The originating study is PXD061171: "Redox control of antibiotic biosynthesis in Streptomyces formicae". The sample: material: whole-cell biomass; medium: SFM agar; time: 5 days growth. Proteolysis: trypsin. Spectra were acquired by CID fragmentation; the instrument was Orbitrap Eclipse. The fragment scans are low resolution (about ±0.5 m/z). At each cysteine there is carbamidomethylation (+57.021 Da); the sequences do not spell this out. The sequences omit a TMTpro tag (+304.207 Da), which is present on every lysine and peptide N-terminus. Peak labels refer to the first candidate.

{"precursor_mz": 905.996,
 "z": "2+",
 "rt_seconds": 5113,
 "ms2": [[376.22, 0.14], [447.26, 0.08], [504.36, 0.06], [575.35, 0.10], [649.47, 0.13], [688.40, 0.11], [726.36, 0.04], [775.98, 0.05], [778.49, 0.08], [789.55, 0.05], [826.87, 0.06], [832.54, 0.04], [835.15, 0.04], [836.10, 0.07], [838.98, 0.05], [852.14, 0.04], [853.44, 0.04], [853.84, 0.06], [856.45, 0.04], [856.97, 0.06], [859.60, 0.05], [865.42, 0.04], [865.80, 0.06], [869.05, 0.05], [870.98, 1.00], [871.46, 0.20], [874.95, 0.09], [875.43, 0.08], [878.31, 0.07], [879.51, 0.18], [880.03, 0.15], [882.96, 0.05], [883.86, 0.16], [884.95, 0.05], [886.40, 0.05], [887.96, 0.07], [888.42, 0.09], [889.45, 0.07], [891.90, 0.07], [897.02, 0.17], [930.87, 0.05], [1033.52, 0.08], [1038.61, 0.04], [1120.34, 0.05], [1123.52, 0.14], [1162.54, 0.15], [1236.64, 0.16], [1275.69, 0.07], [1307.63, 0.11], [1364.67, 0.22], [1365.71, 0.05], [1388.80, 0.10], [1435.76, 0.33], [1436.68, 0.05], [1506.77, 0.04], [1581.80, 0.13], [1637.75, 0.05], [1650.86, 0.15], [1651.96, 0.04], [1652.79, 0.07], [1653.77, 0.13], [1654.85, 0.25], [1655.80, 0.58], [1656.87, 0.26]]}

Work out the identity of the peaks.
* 649.47 = y5
* 778.49 = y6
* 1123.52 = y9
* 1236.64 = y10
* 1307.63 = y11
* 1364.67 = y12
* 1435.76 = y13
* 376.22 = b1
* 447.26 = b2
* 504.36 = b3
* 575.35 = b4
* 688.40 = b5
* 789.55 = b6
* 1033.52 = b8
* 1162.54 = b9
* 1275.69 = b10
* 1388.80 = b11
* 886.40 = b7-H2O
* 897.02 = prec-H2O²⁺
* 1365.71 = y12+i
* 1436.68 = y13+i

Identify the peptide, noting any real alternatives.
AAGALTDEELLTFR
Confidence: secure, 99%

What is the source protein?
Transketolase (KY5_6842, A0A291QJ74), residues 80 to 93.